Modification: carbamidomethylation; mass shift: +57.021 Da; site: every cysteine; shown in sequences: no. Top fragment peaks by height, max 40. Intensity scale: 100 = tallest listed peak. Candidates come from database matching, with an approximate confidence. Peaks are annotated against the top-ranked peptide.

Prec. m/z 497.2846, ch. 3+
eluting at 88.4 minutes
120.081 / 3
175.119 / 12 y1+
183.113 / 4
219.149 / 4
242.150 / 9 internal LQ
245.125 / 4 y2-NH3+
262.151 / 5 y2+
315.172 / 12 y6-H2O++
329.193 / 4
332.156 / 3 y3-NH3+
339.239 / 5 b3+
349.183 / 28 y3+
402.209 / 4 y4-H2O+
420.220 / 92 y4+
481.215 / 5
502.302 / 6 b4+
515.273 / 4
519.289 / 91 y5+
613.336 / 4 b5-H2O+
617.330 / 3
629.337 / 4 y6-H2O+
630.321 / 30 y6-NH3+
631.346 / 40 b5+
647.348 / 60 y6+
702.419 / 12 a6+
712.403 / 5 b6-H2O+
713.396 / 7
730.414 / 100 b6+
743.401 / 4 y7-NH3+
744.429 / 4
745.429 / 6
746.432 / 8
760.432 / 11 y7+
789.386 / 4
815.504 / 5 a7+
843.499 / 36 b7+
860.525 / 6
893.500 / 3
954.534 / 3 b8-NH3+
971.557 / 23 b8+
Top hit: (+26.02)-KAIYEVLQVASSR - uncertain

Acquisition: Sample species: Homo sapiens. DNMT3A1(1-427):H3Kc36me2 nucleosome complex cross-linked with EDC/sulfo-NHS, high-MW SDS-PAGE bands excised, trypsin digested, StageTip desalted; EASY-Spray 50 cm C18 nanoLC, Orbitrap Fusion Lumos, DDA, HCD, high/high acquisition. The sample: material: recombinant DNMT3A1 (1-427) in complex with H3Kc36me2 nucleosomes; treatment: EDC/sulfo-NHS cross-linking; extract: gel bands above DNMT3A1 1-427, tryptic digest. The sample was digested using trypsin. The mass spectrometer was Orbitrap Fusion Lumos.